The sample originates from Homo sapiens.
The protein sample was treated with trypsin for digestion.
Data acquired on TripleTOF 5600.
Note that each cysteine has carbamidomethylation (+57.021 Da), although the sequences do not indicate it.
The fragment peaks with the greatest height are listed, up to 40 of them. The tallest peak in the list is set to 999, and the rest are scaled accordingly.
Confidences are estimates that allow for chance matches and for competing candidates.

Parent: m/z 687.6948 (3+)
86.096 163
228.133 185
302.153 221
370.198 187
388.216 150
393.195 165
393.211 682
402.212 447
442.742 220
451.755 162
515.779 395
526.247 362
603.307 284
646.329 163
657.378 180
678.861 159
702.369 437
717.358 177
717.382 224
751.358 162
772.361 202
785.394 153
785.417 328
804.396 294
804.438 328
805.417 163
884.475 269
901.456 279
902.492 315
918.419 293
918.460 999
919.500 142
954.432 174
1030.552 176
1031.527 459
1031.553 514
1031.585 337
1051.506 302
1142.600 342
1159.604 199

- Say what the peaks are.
  646.329: y5
717.382: y6 +A
804.396: y7 +S
918.460: y8 +N
1031.527: y9 +I
1159.604: y10 +Q
388.216: b3 +HIH
603.307: b5 +SQ
302.153: b5++
702.369: b6 +V
402.212: b7++ +T
902.492: b8 +V
451.755: b8++
1030.552: b9 +Q
515.779: b9++
901.456: b16++
1142.600: y10-NH3
785.417: y14-NH3++
370.198: b3-H2O
785.394: b7-H2O
393.211: b7-H2O++
884.475: b8-H2O
442.742: b8-H2O++
86.096: imm. L/I

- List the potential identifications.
  HIHSQVTVQINSAEQEIK (firm)

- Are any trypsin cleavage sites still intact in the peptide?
  The peptide contains none.

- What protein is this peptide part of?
  Isoform 4 of Inhibitor of nuclear factor kappa-B kinase-interacting protein (IKBIP, Q70UQ0-4), residues 179 to 196.

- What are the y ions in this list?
  y5, y6, y7, y8, y9 and y10.

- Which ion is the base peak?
  Peak at m/z 918.460, assigned y8: the last 8 residues (NSAEQEIK), charge 1+.